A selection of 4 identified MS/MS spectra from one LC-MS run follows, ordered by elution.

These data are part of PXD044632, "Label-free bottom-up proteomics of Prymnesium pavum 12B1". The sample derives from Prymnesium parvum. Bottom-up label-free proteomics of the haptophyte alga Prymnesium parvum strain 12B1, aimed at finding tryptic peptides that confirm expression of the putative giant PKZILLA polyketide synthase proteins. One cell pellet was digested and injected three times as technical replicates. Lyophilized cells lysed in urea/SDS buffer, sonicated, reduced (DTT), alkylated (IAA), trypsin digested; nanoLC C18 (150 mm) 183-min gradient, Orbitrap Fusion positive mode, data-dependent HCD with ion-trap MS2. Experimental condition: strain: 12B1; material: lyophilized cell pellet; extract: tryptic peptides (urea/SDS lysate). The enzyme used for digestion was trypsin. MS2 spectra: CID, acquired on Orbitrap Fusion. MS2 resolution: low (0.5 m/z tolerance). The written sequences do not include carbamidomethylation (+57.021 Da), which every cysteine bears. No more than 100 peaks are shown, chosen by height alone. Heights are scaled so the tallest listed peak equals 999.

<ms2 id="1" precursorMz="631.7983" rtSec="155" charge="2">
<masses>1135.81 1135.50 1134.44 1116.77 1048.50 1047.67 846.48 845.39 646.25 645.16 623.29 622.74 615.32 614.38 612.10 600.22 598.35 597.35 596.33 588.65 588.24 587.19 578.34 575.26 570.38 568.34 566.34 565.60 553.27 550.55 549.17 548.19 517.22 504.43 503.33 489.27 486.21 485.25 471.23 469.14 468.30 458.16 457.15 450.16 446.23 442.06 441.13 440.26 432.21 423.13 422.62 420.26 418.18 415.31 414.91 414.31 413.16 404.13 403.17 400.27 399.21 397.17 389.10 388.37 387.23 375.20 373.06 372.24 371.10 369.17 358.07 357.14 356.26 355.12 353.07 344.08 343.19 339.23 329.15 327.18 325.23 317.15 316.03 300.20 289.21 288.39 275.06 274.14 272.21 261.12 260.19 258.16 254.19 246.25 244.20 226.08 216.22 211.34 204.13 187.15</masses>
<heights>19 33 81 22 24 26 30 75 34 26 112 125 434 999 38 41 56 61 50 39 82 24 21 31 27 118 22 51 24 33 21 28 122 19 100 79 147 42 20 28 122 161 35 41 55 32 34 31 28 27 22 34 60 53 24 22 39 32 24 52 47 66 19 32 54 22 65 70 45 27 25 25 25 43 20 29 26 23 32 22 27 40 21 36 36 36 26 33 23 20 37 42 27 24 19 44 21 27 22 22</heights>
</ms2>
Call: KSSDAQAEEAAR
Confidence in the match: good
Competing matches: none
Backbone bonds with an ion: 8 of 11
Stretches of unproven order: S2-D4, A11-R12
Peaks accounted for: parent-H2O 2+ = 622.74, y11 = 1134.44, b5 = 489.27, y8 = 845.39, b4 = 418.18, y4 = 446.23, b6-NH3 = 600.22, y3 = 317.15, y6 = 646.25, y11 iso1 = 1135.50, y5 = 575.26, y8 iso1 = 846.48, y2 = 246.25, b5-H2O = 471.23

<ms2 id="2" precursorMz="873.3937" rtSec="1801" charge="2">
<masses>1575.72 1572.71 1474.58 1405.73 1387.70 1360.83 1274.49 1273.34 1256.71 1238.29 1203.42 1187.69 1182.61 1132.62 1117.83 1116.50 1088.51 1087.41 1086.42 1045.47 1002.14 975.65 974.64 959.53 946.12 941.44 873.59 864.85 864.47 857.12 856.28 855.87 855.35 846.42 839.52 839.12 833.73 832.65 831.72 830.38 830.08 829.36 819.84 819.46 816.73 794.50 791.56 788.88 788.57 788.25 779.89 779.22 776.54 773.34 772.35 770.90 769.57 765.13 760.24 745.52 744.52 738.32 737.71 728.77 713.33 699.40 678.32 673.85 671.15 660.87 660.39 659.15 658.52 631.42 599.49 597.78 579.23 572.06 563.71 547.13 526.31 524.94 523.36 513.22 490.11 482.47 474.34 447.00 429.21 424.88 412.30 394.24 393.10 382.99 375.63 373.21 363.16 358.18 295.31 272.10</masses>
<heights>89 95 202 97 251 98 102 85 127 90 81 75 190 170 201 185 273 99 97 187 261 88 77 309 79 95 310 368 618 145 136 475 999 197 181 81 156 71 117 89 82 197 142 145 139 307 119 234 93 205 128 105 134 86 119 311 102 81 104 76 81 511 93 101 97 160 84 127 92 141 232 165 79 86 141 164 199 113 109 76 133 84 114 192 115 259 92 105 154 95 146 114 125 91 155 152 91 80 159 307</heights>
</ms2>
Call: VATPSGTGTEGEGNESPR
Confidence in the match: firm
Competing matches: none
Backbone bonds with an ion: 6 of 17
Stretches of unproven order: V1-A2, T3-G6, T7-G8, E10-G11, G13-R18
Peaks accounted for: parent-H2O 2+ = 864.47, y2 or b3 = 272.10, y7 = 788.25, y15 or b16 = 1474.58, b6 = 513.22, a13 = 1116.50, y6 = 659.15, b9 = 772.35, b12 = 1087.41, b8 = 671.15, y16 = 1575.72

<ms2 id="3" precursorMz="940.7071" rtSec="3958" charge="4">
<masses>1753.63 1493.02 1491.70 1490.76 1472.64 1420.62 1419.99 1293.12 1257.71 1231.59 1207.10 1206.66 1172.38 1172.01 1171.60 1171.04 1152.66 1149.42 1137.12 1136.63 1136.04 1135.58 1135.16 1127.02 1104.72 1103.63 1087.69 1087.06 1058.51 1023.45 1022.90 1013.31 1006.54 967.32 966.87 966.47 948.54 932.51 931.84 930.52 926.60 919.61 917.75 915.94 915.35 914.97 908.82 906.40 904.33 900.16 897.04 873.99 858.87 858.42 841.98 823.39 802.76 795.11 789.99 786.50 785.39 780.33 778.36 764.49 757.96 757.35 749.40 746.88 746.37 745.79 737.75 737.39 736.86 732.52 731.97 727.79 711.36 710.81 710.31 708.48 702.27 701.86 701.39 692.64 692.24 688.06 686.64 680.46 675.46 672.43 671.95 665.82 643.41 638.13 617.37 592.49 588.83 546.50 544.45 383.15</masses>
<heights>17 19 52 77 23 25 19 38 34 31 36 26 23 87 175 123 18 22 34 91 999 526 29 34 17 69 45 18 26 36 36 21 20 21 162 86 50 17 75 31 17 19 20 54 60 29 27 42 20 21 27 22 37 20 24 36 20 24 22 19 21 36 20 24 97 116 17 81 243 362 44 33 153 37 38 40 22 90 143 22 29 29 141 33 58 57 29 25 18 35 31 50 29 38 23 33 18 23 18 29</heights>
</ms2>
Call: ELGGAQHSPAPMATAAPGALPTSTSTTAATGNVSAEHATK
Confidence in the match: good
Competing matches: none
Backbone bonds with an ion: 7 of 39
Stretches of unproven order: E1-S8, P9-A10, P11-T14, P17-G18, A19-L20, P21-K40
Peaks accounted for: y24 2+ = 1136.04, b16 2+ = 745.79, y20 2+ = 966.87, b16-H2O 2+ = 736.86, b15 2+ = 710.31, b15-H2O 2+ = 701.39, y25 2+ = 1171.04, y24 3+ = 757.35, b10 = 948.54, b8 = 780.33, b10-H2O = 930.52, b20 2+ = 914.97, y26 2+ = 1206.66, y22 2+ = 1058.51

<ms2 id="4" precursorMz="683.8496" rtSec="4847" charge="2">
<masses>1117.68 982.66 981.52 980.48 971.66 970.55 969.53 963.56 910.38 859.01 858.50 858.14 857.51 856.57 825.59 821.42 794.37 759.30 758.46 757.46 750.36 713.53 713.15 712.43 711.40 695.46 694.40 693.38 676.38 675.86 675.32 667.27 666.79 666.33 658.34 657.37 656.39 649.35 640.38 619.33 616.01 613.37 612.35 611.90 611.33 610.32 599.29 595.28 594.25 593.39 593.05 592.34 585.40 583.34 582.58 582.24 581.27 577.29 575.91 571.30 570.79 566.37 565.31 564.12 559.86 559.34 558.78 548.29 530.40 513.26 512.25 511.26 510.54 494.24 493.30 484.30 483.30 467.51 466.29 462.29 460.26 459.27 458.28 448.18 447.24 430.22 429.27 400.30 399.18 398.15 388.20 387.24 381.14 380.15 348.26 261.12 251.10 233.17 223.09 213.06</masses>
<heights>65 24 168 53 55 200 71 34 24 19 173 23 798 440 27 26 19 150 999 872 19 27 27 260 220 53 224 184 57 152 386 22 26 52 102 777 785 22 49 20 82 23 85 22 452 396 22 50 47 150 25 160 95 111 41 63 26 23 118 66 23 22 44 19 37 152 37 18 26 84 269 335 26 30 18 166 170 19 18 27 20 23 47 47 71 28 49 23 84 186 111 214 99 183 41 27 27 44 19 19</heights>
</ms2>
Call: YSFIVTPTAPDR
Confidence in the match: firm
Competing matches: none
Backbone bonds with an ion: 8 of 11
Stretches of unproven order: Y1-S2, P10-R12
Peaks accounted for: y7 = 757.46, y6 = 656.39, y8 = 856.57, b5 = 610.32, parent-H2O 2+ = 675.32, b4 = 511.26, b6 = 711.40, y3 = 387.24, b3 = 398.15, b6-H2O = 693.38, b3-H2O = 380.15, a4 = 483.30, b5-H2O = 592.34, y5 = 559.34, y9 = 969.53, b9 = 980.48, y4 = 458.28, b2-H2O = 233.17, b2 = 251.10, b4-H2O = 493.30